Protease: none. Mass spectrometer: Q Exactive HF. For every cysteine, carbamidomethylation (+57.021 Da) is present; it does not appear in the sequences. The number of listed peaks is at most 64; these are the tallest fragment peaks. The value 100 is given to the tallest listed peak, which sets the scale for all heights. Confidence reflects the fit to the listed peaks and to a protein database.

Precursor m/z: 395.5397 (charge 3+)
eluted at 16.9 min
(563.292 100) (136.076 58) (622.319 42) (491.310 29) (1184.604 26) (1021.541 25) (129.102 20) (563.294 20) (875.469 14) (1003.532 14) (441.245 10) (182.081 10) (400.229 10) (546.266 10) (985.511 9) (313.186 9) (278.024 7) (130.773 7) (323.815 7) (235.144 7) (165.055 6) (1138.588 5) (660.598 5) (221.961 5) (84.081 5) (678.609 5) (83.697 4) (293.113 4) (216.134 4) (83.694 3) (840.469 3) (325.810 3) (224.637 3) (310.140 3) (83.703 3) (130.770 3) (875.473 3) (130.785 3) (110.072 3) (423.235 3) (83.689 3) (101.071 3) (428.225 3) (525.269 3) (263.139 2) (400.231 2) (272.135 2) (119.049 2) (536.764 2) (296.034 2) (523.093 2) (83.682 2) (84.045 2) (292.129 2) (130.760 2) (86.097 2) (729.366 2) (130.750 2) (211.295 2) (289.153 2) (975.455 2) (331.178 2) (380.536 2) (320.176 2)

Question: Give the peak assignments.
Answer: y1 = 182.081; y2 = 310.140; y4 = 525.269; y4^2 = 263.139; y5 = 622.319; y8 = 1021.541; b3^2 = 224.637; b4 = 563.294; b7 = 875.473; b8 = 1003.532; y2-H2O = 292.129; y2-NH3 = 293.113; b4-NH3 = 546.266; b6-H2O = 729.366; parent = 1184.604; internal PSK = 313.186; internal KRD = 400.231; internal PSKQ = 441.245; Q-NH3 immonium = 84.045; K-NH3 immonium = 84.081; Q immonium = 101.071; Y immonium = 136.076

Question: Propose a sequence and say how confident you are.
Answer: YKRDPSKQY [99%]

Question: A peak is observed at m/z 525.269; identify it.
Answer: Identity of m/z 525.269: y4 - the last 4 residues (SKQY), charge 1+.

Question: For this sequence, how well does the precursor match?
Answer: Taking 395.5401 as the calculated m/z, the error equals -1.1 ppm.